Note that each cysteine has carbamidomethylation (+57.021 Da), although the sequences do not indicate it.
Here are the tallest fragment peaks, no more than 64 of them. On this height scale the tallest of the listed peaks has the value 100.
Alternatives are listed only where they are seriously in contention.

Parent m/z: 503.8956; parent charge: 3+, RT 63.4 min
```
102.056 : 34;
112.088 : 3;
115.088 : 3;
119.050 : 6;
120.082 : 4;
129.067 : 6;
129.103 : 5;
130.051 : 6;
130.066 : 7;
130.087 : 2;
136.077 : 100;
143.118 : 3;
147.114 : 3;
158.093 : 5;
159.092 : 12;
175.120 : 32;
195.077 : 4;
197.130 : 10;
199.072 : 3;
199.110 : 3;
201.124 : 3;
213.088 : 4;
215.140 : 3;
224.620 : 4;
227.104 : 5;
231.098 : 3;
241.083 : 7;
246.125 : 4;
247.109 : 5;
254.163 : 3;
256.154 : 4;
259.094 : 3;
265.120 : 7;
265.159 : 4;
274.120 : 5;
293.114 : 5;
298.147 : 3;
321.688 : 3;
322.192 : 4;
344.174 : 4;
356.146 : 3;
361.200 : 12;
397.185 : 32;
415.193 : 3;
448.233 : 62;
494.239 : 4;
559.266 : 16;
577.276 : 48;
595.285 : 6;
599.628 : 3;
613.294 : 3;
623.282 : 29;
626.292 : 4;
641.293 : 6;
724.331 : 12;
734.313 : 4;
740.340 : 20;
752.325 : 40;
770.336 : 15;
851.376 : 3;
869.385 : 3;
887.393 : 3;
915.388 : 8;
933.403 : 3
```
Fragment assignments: 175.120 y1, 361.200 y2, 448.233 y3, 224.620 y3^2, 577.276 y4, 740.340 y5, 869.385 y6, 626.292 y9^2, 259.094 b2, 415.193 b3, 641.293 b5, 770.336 b6, 933.403 b7, 158.093 y1-NH3, 344.174 y2-NH3, 559.266 y4-H2O, 851.376 y6-H2O, 241.083 b2-H2O, 397.185 b3-H2O, 494.239 b4-H2O, 623.282 b5-H2O, 752.325 b6-H2O, 915.388 b7-H2O, 102.056 a1, 231.098 a2, 613.294 a5, 199.110 internal PE-CO, 227.104 internal PE, 246.125 internal SW-CO, 254.163 internal RP, 265.120 internal EY-CO, 274.120 internal SW, 293.114 internal EY, 356.146 internal PEE, 112.088 immonium R-NH3, 136.077 immonium Y, 159.092 immonium W
Suggested sequence: EERPEEYESWR - firm, 99%
Formula: C65H92N18O24; Share of listed intensity explained: 82%; From protein: Elongin-A (ELOA, Q14241); Residues: 617-627; Species: Homo sapiens; Neutral mass: 1508.665 Da; Order not shown by the fragments: P4-E5

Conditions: The analysed material came from Homo sapiens. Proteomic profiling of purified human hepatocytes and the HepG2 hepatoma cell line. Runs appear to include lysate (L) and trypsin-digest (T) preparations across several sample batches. Digestion was done with trypsin. Peptides were fragmented with HCD.